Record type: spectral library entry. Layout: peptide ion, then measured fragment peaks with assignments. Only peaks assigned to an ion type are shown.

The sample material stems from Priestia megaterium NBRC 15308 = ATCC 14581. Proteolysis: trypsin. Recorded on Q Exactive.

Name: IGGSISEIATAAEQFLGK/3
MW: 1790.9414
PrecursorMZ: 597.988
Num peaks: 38
129.102 58 y1-H2O+
130.086 19 y1-NH3+
143.118 14 a2+
145.097 36 internal AT-CO
147.113 28 y1+
155.081 27 internal AT-H2O
171.112 29 b2+
173.092 36 internal AT
186.123 30 y2-H2O+
187.110 8 y2-NH3+
199.071 15 internal SE-H2O
201.087 18 internal AE
202.083 8 internal GGS
204.134 100 y2+
217.082 18 internal SE
240.098 28 internal EQ-H2O
258.108 12 internal EQ
276.134 8 internal QF
287.172 11 a4+
297.157 30 b4-H2O+
315.166 24 b4+
317.218 49 y3+
329.146 23 internal AEQ
330.168 15 internal ISE
389.221 11 internal QFL
464.287 40 y4+
476.213 14 internal AEQF
575.324 26 y5-NH3+
592.350 11 y5+
626.313 57 b7-H2O+
644.326 31 b7+
703.376 15 y6-H2O+
721.389 35 y6+
757.405 10 b8+
792.425 67 y7+
863.463 24 y8+
964.505 9 y9+
1017.528 20 y10-H2O+
Confidence in the match: high

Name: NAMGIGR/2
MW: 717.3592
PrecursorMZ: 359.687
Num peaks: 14
86.097 67 imm. L/I
87.056 33 a1+
104.053 46 imm. M
112.087 4 imm. R-NH3
158.092 100 a2+
169.061 5 b2-NH3+
175.118 13 y1+
186.087 27 b2+
215.114 7 y2-NH3+
232.140 16 y2+
317.128 4 b3+
345.224 5 y3+
402.245 36 y4+
533.285 6 y5+
Confidence in the match: high